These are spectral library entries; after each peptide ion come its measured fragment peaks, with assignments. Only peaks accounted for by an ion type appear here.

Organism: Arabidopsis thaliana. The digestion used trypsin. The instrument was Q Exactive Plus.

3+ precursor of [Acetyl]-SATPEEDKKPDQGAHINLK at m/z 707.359
147.113	21	y1
173.092	12	a2
183.076	66	b2-18
201.087	26	b2
260.196	8	y2
274.140	20	a3
302.135	24	b3
356.145	8	PEE internal
374.241	13	y3
471.173	19	PEED internal
487.327	8	y4
546.795	11	y10^2
599.270	20	PEEDK internal
606.982	23	y16^3
674.884	10	y12^2
727.359	16	PEEDKK internal
796.924	8	y14^2
861.450	15	y15^2
901.462	23	y16-17^2
909.971	100	y16^2
960.488	8	y17^2
1092.579	47	y10
Probability: 0.99